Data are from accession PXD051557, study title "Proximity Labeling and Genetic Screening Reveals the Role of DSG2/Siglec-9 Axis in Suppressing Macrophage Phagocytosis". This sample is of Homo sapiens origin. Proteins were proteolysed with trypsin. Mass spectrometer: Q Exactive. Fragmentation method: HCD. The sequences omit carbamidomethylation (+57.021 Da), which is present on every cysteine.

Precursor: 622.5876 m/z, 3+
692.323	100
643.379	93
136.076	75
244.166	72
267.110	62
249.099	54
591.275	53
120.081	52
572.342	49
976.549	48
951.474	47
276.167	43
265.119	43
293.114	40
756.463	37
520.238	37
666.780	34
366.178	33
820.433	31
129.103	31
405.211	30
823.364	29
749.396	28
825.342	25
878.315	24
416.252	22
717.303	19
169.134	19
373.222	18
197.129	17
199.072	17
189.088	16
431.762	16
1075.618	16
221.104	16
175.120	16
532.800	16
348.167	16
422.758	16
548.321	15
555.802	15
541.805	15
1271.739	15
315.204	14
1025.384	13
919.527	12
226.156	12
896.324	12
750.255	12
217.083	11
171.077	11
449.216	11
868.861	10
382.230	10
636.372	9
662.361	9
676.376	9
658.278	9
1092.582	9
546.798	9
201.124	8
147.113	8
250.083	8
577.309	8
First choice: ESSETPDQFMTADETR with a sodium ion in place of a proton (+21.982 Da) (unlocalised)
Estimated probability: 90%
From protein: CD44 antigen (CD44, P16070); Taxon: Homo sapiens
Fragment annotation:
mz,ion
175.120,y1 +R
276.167,y2 +T
405.211,y3 +E
520.238,y4 +D
591.275,y5 +A
692.323,y6 +T
823.364,y7 +M
666.780,y11++
717.303,y12++ +T
825.342,y14++ +SE
868.861,y15++ +S
217.083,b2 +ES
896.324,b8
199.072,b2-H2O
750.255,b7-H2O
878.315,b8-H2O
1025.384,b9-H2O
189.088,a2
120.081,imm(F)